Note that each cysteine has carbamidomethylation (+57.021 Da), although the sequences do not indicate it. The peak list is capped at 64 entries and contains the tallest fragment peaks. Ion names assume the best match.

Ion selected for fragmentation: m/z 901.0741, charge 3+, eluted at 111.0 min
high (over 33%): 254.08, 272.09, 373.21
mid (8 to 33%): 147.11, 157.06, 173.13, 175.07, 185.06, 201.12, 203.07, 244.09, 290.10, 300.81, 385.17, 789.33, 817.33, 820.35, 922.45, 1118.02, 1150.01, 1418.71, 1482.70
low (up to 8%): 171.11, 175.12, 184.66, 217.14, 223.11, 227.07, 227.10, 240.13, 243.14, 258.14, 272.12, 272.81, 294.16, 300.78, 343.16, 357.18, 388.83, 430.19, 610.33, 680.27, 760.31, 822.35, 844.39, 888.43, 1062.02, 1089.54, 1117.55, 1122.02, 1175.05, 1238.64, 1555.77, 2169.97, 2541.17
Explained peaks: 147.11 is y1 +K; 373.21 is y3 +PE; 1238.64 is y10; 1482.70 is y12 +PM(+15.99); 888.43 is y15++ +GVH; 1150.01 is y20++; 203.07 is b2 +DS; 290.10 is b3 +S; 258.14 is y2-H2O; 1418.71 is y12-CH4SO; 1555.77 is y13-CH4SO; 1118.02 is y20-CH4SO++; 185.06 is b2-H2O; 272.09 is b3-H2O; 385.17 is b4-H2O; 175.07 is a2; 171.11 is internal LG; 173.13 is internal SL-CO; 201.12 is internal SL; 227.10 is internal PE; 294.16 is internal GVH; 343.16 is internal LGGD
Shortlist: {"DSSLGGDYMGVHPM(+15.99)GLFWSM(+15.99)KPEK": 0.90}
Elemental formula: C119H177N29O37S3 | Calculated mass: 2700.2022 Da | Intensity explained: 60% | Bond coverage: 8 of 23 | From protein: Bile acid-CoA:amino acid N-acyltransferase (Baat, Q63276) | Protein positions: 63-86 | Taxon: Rattus norvegicus | Neutral mass: 2700.200 Da

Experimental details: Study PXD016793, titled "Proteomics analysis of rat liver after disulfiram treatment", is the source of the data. Sample species: Rattus norvegicus. Conditions of this sample: strain: Sprague-Dawley; material: liver; treatment: none (standard diet alone); dose: 0 mg/kg body weight; medium: standard diet; time: 12 weeks. Proteolysis: trypsin. Fragmentation was carried out by HCD, with Q Exactive as the instrument.